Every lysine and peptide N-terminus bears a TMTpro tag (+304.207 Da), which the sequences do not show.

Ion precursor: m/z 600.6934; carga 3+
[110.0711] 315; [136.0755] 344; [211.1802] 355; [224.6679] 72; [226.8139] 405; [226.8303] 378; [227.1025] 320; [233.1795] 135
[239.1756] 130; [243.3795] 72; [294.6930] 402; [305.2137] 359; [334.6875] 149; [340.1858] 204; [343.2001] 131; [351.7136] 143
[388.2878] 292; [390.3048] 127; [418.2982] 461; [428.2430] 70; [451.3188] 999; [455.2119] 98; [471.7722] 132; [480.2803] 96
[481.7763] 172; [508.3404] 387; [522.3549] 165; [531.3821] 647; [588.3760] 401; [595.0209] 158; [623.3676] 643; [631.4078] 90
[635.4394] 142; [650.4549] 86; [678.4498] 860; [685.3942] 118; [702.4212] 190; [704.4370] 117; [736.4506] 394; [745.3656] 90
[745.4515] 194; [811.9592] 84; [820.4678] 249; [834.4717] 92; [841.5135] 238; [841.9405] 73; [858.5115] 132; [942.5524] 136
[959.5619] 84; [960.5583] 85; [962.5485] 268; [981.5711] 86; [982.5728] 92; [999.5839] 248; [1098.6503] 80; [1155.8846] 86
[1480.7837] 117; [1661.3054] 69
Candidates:
1. ILFYTGVNHK, 99%
Monoisotopic mass: 1799.0591 Da; Mass error: -0.4 ppm; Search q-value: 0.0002; Measured neutral mass: 1799.058 Da; Order not shown by the fragments: none
Assigned peaks: 110.0711 = imm H; 136.0755 = imm Y; 294.6930 = y2 2+; 305.2137 = cleaved tag; 343.2001 = y3-NH3 2+; 351.7136 = y3 2+; 390.3048 = a1; 418.2982 = b1; 451.3188 = y1; 471.7722 = y6-NH3 2+; 480.2803 = y6 2+; 531.3821 = b2; 588.3760 = y2; 595.0209 = precursor-NH3 3+; 650.4549 = a3; 678.4498 = b3; 685.3942 = y3-NH3; 702.4212 = y3; 841.5135 = b4; 858.5115 = y5; 942.5524 = b5; 959.5619 = y6; 960.5583 = y6 isotope; 981.5711 = b6-H2O; 982.5728 = b6-H2O isotope; 999.5839 = b6; 1098.6503 = b7

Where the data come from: Digested with trypsin. Spectra from Orbitrap Fusion Lumos.